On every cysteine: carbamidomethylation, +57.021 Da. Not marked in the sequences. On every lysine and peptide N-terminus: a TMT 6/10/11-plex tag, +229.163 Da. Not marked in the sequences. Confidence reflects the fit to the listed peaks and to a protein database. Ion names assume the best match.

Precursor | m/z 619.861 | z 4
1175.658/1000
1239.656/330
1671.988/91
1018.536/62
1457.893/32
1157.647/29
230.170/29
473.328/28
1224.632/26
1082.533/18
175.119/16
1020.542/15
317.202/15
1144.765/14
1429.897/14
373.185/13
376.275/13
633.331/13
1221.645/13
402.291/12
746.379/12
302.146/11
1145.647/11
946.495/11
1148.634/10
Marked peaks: 376.28 y1, 473.33 y2, 1144.77 b4, 1457.89 b7, 1671.99 b9, 1429.90 a7, 230.17 whole tag
Best hit: KKAEPSEVDMNSPK [highly likely, 90%]
Chemical formula: C97[13C]16H190N22[15N]4O32S
Share of listed intensity explained: 12%
Bonds covered: 5 of 13
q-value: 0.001
Protein: Nucleolar RNA helicase 2 (DDX21, Q9NR30)
Protein positions: 60-73
Organism: Homo sapiens
Precursor neutral mass: 2475.415 Da

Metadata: Sample organism: Homo sapiens. The sample: material: esophageal biopsy; multiplexed: Barrett's esophagus, paired adjacent normal and non-Barrett's control biopsies. The sample was digested using trypsin. Data were collected on Q Exactive HF-X. These are deconvoluted peaks, so an ion of higher charge, the precursor included, can appear at its 1+ m/z.